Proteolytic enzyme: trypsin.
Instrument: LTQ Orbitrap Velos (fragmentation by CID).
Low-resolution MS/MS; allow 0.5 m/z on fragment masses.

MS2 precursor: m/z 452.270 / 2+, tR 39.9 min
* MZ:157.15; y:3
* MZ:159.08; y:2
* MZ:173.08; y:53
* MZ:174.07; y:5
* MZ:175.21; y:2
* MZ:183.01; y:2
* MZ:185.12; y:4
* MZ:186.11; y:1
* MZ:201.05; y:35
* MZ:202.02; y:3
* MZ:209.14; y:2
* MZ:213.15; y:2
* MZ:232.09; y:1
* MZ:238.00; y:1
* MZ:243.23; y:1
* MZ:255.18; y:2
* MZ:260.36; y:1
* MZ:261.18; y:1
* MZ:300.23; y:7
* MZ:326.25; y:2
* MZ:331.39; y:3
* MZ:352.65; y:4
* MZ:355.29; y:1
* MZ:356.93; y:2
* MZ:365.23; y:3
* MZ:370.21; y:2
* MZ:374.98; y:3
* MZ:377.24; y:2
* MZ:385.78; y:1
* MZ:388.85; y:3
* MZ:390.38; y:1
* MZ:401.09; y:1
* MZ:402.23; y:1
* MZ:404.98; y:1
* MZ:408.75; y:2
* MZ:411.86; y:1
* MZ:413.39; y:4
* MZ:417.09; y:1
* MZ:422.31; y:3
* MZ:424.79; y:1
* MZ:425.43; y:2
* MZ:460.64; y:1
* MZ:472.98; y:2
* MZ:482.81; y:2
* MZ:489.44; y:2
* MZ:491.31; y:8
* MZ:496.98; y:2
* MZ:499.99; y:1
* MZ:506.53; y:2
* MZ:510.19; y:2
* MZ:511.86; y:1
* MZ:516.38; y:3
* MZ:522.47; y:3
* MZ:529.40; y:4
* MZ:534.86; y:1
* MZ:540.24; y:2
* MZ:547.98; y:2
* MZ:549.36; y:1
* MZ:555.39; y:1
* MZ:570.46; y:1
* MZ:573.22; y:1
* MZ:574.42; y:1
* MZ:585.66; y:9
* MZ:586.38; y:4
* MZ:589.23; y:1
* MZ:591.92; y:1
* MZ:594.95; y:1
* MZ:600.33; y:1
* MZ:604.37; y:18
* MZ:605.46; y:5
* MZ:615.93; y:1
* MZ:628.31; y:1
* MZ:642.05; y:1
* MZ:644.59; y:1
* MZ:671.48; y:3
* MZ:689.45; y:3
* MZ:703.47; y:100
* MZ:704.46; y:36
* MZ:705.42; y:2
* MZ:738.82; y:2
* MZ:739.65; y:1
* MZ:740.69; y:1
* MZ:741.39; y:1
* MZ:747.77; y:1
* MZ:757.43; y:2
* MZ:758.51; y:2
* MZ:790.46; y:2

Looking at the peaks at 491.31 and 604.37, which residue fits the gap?
The gap amounts to 113.06; the matching residue is leucine or isoleucine (L/I) at residue mass 113.08.

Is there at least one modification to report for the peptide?
Yes, carbamidomethylation on C5.

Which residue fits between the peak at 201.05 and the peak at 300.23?
The observed gap, 99.18, agrees with the residue mass of valine (V), 99.07.

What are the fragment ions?
173.08 (a2), 201.05 (b2), 300.23 (b3), 331.39 (y3), 413.39 (b4), 491.31 (y4), 586.38 (y5-H2O), 604.37 (y5), 605.46 (y5+i), 703.47 (y6), 704.46 (y6+i)

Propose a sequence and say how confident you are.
{"TVVLC[+57.0215]ALK": "99%"}

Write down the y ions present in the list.
y3, y4, y5 and y6.

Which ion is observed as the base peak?
You are looking at y6 at m/z 703.47, which corresponds to the last 6 residues (VLCALK), charge 1+.

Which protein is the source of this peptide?
F-actin-capping protein subunit alpha (CAPZA3, A0A8D0M9B4), residues 119 to 126.